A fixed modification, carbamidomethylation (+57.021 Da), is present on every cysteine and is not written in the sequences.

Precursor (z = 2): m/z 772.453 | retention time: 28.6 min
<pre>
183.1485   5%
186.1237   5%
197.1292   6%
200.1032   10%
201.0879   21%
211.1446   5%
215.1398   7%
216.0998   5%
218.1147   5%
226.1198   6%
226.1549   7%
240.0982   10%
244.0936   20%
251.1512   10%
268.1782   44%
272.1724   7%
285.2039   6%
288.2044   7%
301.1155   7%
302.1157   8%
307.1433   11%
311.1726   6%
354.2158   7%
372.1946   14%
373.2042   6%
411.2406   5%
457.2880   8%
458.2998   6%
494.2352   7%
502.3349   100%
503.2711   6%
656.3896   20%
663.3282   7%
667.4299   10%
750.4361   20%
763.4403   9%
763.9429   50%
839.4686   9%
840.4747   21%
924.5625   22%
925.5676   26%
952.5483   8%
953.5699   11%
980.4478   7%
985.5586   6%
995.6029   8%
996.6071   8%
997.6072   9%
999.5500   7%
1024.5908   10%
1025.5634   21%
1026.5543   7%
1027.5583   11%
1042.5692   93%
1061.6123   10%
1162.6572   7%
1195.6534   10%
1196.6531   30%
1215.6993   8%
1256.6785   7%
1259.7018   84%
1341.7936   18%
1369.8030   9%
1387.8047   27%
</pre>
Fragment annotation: 288.20 y2 +LR | 502.33 y4 +LT | 1061.61 y9 | 1162.66 y10 +T | 1259.70 y11 +P | 1387.80 y12 +K | 285.20 b2 +RK | 1042.57 b9 | 1256.68 b11 +LT | 1369.80 b12 +L | 268.18 b2-NH3 | 1025.56 b9-NH3 | 1341.79 a12 | 763.44 p-H2O++ | 763.94 p-NH3++ | 197.13 internal-LT-H2O | 215.14 internal-LT | 226.15 internal-KP
Peptide call: RKPTMLVTDLTLR
Conf.: 0.99
Bond coverage: 7 of 12
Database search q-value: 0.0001
Neutral mass: 1542.891 Da
Order not shown by the fragments: M5-D9, L10-T11

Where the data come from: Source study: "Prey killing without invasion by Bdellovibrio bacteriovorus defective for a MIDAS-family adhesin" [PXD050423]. Sample details: organism: Escherichia coli prey with Bdellovibrio bacteriovorus predator; strain: B. bacteriovorus HD100 Δbd0875 on E. coli S17-1; material: empty bdelloplasts enriched by Percoll gradient; genotype: predator deletion of bd0875 (MIDAS adhesin). Peptides were generated by digestion with trypsin. How were the spectra acquired? On Q Exactive, using HCD.